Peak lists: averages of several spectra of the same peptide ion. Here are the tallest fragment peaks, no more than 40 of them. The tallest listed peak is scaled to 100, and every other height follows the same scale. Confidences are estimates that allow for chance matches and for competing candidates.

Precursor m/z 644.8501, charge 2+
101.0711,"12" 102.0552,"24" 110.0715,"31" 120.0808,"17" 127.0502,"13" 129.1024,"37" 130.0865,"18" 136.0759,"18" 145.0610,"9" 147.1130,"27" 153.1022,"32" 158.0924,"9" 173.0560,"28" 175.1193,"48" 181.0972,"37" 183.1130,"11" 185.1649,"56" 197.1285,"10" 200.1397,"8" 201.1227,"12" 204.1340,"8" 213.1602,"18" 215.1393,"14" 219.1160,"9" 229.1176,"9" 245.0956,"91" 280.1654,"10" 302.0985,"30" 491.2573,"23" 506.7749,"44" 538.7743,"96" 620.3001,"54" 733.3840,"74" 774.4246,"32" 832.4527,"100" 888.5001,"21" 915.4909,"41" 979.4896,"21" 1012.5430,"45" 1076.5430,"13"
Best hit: LVPM[+15.9949]VIEQTSR [firm, 99%]
Modifications: oxidation on M4; Chemical formula: C55H97N15O18S; Protein match: ATP-dependent Clp protease proteolytic subunit (clpP, P0A6G7); Residues: 16-26
Fragment annotation:
101.0711,"12"[imm Q] 102.0552,"24"[imm E] 110.0715,"31"[?] 120.0808,"17"[?] 127.0502,"13"[?] 129.1024,"37"[?] 130.0865,"18"[?] 136.0759,"18"[?] 145.0610,"9"[?] 147.1130,"27"[?] 153.1022,"32"[?] 158.0924,"9"[y1-NH3] 173.0560,"28"[?] 175.1193,"48"[y1] 181.0972,"37"[?] 183.1130,"11"[?] 185.1649,"56"[a2] 197.1285,"10"[internal VP] 200.1397,"8"[?] 201.1227,"12"[?] 204.1340,"8"[?] 213.1602,"18"[b2] 215.1393,"14"[?] 219.1160,"9"[?] 229.1176,"9"[?] 245.0956,"91"[internal PM[+15.9949]] 280.1654,"10"[?] 302.0985,"30"[?] 491.2573,"23"[y4] 506.7749,"44"[y9-CH4SO++] 538.7743,"96"[y9++] 620.3001,"54"[y5] 733.3840,"74"[y6] 774.4246,"32"[?] 832.4527,"100"[y7] 888.5001,"21"[?] 915.4909,"41"[y8-CH4SO] 979.4896,"21"[y8] 1012.5430,"45"[y9-CH4SO] 1076.5430,"13"[y9]

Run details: Sample: Escherichia coli. Fragmented by HCD.